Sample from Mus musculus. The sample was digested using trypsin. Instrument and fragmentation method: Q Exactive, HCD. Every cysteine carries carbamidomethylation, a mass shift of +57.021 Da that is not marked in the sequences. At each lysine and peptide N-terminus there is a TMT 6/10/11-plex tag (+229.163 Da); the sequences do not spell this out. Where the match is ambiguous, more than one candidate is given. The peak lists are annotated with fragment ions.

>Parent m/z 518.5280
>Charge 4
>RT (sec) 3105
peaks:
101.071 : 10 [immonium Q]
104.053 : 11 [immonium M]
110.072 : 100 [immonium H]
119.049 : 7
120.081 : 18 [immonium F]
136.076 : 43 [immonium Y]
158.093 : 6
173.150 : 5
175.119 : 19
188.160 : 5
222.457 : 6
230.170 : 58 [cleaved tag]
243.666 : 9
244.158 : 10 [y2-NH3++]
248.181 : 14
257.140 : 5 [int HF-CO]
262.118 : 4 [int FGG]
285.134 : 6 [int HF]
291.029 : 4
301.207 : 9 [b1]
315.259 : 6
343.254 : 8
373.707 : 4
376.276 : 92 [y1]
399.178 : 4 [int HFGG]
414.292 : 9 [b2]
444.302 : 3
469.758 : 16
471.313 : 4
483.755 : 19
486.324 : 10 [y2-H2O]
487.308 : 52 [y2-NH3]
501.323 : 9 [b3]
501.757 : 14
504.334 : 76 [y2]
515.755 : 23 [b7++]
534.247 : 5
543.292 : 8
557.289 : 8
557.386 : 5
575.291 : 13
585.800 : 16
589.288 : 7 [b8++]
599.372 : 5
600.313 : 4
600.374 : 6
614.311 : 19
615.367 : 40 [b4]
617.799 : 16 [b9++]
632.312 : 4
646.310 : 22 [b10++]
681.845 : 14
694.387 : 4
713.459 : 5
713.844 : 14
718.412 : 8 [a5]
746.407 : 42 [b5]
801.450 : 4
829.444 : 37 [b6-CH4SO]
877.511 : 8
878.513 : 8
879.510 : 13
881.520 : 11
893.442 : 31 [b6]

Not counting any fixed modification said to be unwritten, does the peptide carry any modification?
Yes, specifically oxidation on M6.

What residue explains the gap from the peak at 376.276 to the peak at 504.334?
Here the gap is 128.058, a match for glutamine (Q) with its residue mass of 128.059.

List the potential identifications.
ALSNMM[Oxidation]HFGGYIQK (99%)

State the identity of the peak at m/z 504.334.
The peak at m/z 504.334 is the ion y2, which here means the last 2 residues (QK), charge 1+.

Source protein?
Troponin T, cardiac muscle (Tnnt2, P50752), residues 190 to 203.

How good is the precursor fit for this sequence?
Taking 518.5272 as the calculated m/z, the error equals +1.6 ppm.

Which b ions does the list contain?
b1, b2, b3, b4, b5, b6, b7, b8, b9 and b10.